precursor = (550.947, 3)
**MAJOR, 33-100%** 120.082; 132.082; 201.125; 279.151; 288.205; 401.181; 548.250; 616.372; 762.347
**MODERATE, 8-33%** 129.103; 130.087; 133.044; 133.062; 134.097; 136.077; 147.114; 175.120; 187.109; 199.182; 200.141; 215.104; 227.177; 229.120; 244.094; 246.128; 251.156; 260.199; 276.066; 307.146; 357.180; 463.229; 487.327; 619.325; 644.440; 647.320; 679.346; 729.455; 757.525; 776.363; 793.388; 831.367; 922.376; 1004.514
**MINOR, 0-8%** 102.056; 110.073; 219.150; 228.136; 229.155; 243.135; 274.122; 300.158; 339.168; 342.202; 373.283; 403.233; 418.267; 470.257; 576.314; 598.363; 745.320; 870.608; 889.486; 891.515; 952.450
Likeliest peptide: REDFVDC(+57.02)IENLLK 99%
Elemental formula: C71H115N19O24S | Calculated monoisotopic mass: 1649.8083 Da | Explained intensity: 60% | Bond coverage: 10 of 12 | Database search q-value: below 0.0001 | From protein: Nucleoporin NUP188 (NUP188, A0A1D8PEL3) | Residues: 1584-1596 | Neutral mass: 1649.819 Da
What each peak is: 120.082 = Imm-F, 548.250 = b4, 401.181 = b3, 762.347 = b6, 616.372 = y5, 647.320 = b5, 147.114 = y1, 133.044 = Imm-C(cam), 357.180 = internal-IEN, 729.455 = y6, 129.103 = y1-H2O, 130.087 = y1-NH3, 244.094 = internal-EN, 260.199 = y2, 619.325 = a5, 922.376 = b7, 276.066 = internal-DC(+57.02), 1004.514 = y8, 487.327 = y4, 199.182 = internal-LL-CO, 227.177 = internal-LL, 246.128 = internal-C(+57.02)I-CO, 187.109 = internal-VD-CO, 215.104 = internal-VD, 200.141 = internal-NL-CO, 228.136 = internal-NL, 889.486 = y7, 102.056 = Imm-E, 274.122 = internal-C(+57.02)I, 745.320 = b6-NH3, 373.283 = y3, 598.363 = y5-H2O, 339.168 = internal-IEN-H2O, 243.135 = internal-IE

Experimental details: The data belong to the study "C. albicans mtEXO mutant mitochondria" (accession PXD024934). This one is from Candida albicans. The study examines how loss of the main mitochondrial RNA-degrading complex (mtEXO) changes the mitochondrial proteome of Candida albicans. Proteins from mitochondria isolated from mutant and control strains were compared by LC-MS/MS. Sample details: material: isolated mitochondria; extract: FASP trypsin digest. The protease here was trypsin. Spectra were recorded on LTQ Orbitrap Elite using HCD fragmentation.